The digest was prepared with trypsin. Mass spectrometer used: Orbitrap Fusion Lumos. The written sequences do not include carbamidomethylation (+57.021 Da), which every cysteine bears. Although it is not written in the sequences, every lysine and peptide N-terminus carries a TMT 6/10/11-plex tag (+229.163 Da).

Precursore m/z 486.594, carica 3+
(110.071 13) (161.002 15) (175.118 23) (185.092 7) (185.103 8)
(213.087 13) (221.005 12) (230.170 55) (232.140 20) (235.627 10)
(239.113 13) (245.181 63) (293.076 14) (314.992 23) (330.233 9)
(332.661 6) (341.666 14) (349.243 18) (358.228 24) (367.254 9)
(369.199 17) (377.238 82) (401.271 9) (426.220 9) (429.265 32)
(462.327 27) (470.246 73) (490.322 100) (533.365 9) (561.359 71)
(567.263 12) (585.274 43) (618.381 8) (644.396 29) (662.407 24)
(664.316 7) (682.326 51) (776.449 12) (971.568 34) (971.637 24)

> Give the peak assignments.
y1 = 175.118; y2 = 232.140; y3 = 369.199; y3^2 = 185.103; y4 = 470.246; y4^2 = 235.627; y5 = 585.274; y6 = 682.326; y6^2 = 341.666; b1 = 377.238; b2 = 490.322; b3 = 561.359; b4 = 662.407; b5 = 776.449; y5-18 = 567.263; y6-18 = 664.316; y6-18^2 = 332.661; b4-18 = 644.396; a1 = 349.243; a2 = 462.327; a3 = 533.365; int. PD-28 = 185.092; int. PD = 213.087; int. TH = 239.113; Imm-H = 110.071; tag ion = 230.170

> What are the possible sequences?
FIATNPDTHGR (very high, 99%)

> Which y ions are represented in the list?
y1, y2, y3, y4, y5 and y6.

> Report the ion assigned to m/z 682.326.
At m/z 682.326: y6, corresponding to the last 6 residues (PDTHGR), charge 1+.